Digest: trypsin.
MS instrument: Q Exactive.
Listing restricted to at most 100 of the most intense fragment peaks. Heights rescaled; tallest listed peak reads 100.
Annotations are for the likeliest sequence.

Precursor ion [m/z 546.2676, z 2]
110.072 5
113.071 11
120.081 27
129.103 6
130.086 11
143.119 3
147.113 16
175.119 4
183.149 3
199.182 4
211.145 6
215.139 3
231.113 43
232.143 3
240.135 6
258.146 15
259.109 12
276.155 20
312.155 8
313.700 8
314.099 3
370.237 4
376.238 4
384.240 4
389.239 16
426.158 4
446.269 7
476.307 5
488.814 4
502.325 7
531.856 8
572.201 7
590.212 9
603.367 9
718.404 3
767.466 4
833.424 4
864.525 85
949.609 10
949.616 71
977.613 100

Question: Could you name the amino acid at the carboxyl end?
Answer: Lysine, K.

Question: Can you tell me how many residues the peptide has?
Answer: 9 residues.

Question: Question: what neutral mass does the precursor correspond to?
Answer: The m/z less the proton mass (1.00728), all multiplied by 2, is 1090.521 Da.

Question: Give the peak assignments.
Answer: 147.113 = y1 +K, 276.155 = y2 +E, 389.239 = y3 +L, 502.325 = y4 +L, 603.367 = y5 +T, 718.404 = y6 +D, 833.424 = y7 +D, 259.109 = b2 +[Gln->pyro-Glu]-QF, 590.212 = b5 +DDT, 129.103 = y1-H2O, 130.086 = y1-NH3, 258.146 = y2-H2O, 572.201 = b5-H2O, 231.113 = a2, 120.081 = imm. F

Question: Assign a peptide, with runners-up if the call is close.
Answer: [Gln->pyro-Glu]-QFDDTLLEK
Posterior probability: 99%